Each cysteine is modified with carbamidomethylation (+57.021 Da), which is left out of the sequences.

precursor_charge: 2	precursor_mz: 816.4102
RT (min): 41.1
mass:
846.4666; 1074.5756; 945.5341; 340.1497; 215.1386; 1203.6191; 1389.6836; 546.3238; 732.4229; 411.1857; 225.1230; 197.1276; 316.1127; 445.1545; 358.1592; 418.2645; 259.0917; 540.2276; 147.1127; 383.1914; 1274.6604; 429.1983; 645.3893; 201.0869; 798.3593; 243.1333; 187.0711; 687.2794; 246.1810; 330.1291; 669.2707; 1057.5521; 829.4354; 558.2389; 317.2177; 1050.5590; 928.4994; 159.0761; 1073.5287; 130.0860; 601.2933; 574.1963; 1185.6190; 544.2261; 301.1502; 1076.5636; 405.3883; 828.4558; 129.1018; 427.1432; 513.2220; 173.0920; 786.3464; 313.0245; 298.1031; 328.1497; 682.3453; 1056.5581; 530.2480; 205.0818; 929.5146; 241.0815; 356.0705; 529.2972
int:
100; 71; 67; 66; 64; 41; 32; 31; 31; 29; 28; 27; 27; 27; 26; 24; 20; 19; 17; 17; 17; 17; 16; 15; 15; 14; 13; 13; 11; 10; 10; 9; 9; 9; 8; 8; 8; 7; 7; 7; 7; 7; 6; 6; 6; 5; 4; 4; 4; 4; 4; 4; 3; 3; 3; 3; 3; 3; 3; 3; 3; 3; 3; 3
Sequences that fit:
#1 EIDAEEVNSVQTAVK (99%)
Modified residues: none
Calculated monoisotopic mass: 1630.8050 Da
Precursor error: +0.5 ppm
Intensity explained: 88%
Backbone bonds with an ion: 13 of 14
Organism: Homo sapiens
Peak identities: y(1)-H2O at 129.1018 | y(1)-NH3 at 130.0860 | y(1) at 147.1127 | internal DA-CO at 159.0761 | internal TA at 173.0920 | internal DA at 187.0711 | internal AE at 201.0869 | a(2) at 215.1386 | b(2)-H2O at 225.1230 | internal EE-H2O at 241.0815 | b(2) at 243.1333 | y(2) at 246.1810 | internal EE at 259.0917 | internal DAE-H2O at 298.1031 | internal VNS at 301.1502 | internal DAE at 316.1127 | y(3) at 317.2177 | internal AEE at 330.1291 | b(3)-H2O at 340.1497 | b(3) at 358.1592 | b(4)-H2O at 411.1857 | y(4) at 418.2645 | b(4) at 429.1983 | internal DAEE at 445.1545 | y(5)-NH3 at 529.2972 | a(5) at 530.2480 | b(5)-H2O at 540.2276 | y(5) at 546.3238 | b(5) at 558.2389 | y(6) at 645.3893 | b(6)-H2O at 669.2707 | b(6) at 687.2794 | y(7) at 732.4229 | b(7) at 786.3464 | y(8)-H2O at 828.4558 | y(8)-NH3 at 829.4354 | y(8) at 846.4666 | y(9)-NH3 at 928.4994 | y(9) at 945.5341 | y(10)-H2O at 1056.5581 | y(10)-NH3 at 1057.5521 | y(10) at 1074.5756 | y(11)-H2O at 1185.6190 | y(11) at 1203.6191 | y(12) at 1274.6604 | y(13) at 1389.6836

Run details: The sample originates from Homo sapiens. Fragmentation | HCD.